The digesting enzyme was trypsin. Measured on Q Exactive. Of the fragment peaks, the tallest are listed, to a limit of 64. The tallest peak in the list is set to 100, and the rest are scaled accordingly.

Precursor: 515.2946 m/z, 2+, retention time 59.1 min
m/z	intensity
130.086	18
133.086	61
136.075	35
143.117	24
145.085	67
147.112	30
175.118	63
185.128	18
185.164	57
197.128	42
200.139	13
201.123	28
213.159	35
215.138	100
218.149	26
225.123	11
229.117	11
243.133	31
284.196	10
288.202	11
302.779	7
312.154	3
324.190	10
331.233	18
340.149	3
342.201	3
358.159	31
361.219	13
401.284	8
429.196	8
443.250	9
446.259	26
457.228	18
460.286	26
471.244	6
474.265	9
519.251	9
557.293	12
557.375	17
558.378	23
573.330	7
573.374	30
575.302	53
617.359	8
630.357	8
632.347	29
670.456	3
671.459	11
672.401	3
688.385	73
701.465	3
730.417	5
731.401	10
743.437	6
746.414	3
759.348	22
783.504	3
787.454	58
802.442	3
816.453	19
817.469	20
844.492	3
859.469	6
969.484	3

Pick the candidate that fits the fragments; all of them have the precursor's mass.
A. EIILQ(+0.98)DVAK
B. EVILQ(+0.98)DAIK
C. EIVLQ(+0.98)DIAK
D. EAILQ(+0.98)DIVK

C, EIVLQ(+0.98)DIAK.

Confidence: confident
Peak annotations: 147.112 y1 +K | 218.149 y2 +A | 331.233 y3 +I | 446.259 y4 +D | 575.302 y5 +Q(+0.98) | 688.385 y6 +L | 787.454 y7 +V | 243.133 b2 +EI | 342.201 b3 +V | 130.086 y1-NH3 | 200.139 y2-H2O | 201.123 y2-NH3 | 557.293 y5-H2O | 225.123 b2-H2O | 324.190 b3-H2O | 215.138 a2 | 358.159 int LQ(+0.98)D | 429.196 int Q(+0.98)DIA | 457.228 int VLQ(+0.98)D | 471.244 int LQ(+0.98)DI